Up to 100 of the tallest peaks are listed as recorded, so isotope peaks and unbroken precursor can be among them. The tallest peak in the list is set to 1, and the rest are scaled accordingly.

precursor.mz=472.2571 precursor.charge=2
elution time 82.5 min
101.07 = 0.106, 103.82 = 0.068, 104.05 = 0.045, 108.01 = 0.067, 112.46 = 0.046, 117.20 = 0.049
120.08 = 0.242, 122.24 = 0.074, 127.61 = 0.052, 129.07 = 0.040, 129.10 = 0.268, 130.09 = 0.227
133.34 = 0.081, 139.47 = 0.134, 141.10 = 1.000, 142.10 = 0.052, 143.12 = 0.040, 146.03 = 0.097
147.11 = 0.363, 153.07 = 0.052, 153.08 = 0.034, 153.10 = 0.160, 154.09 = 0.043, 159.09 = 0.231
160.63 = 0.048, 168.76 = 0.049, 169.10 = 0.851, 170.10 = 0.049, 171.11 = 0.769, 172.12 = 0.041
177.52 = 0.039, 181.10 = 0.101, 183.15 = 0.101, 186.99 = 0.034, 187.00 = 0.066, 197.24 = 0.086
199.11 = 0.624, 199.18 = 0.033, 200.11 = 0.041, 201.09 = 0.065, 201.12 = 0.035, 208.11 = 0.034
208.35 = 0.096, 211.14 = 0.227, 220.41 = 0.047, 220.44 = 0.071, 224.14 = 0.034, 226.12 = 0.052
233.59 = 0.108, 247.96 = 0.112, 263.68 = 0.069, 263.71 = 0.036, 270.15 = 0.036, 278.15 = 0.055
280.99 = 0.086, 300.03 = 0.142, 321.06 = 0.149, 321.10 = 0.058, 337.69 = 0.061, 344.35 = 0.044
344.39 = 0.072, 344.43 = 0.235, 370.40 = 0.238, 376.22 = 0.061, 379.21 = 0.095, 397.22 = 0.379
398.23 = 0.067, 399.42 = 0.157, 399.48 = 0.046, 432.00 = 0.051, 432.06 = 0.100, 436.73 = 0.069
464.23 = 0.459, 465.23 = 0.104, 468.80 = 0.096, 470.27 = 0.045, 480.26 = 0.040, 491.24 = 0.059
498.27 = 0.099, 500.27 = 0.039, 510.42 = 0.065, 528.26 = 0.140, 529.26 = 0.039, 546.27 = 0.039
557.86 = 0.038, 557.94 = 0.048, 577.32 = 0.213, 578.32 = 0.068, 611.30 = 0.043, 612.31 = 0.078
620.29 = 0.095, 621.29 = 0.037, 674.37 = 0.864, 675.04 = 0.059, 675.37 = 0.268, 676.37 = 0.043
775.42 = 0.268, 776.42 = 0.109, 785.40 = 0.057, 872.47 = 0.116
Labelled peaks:
- 141.10: a2
- 674.37: y5
- 169.10: b2
- 464.23: y3
- 397.22: internal PLW
- 147.11: y1
- 129.10: y1-H2O
- 675.37: y5 iso1
- 775.42: y6
- 159.09: imm W
- 130.09: y1-NH3
- 577.32: y4
- 528.26: internal PLWM
- 872.47: y7
- 776.42: y6 iso1
- 465.23: y3 iso1
- 498.27: internal TPLW
- 379.21: y6-H2O²⁺
- 436.73: y7²⁺
- 578.32: y4 iso1
- 398.23: internal PLW iso1
- 337.69: y5²⁺
- 278.15: y2
- 142.10: a2 iso1
- 170.10: b2 iso1
- 104.05: imm M
- 676.37: y5 iso2
- 529.26: internal PLWM iso1
- 270.15: b3
Possible sequences:
#1 APTPLWMK (prob. 99%)
PTMs: none
Molecular formula: C45H70N10O10S
Precursor error: -0.1 ppm
Bonds covered: 7 of 7
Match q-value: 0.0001
Protein: Phenylalanine--tRNA ligase beta subunit (pheT, Q8XE32)
Neutral mass: 942.500 Da

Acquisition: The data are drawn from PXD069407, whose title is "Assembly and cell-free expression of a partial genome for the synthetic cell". The sample: material: cell-free expression reaction (PURE system); time: 16 h at 37 °C; extract: tryptic digest. Digestion was done with trypsin. Instrument of acquisition: Q Exactive.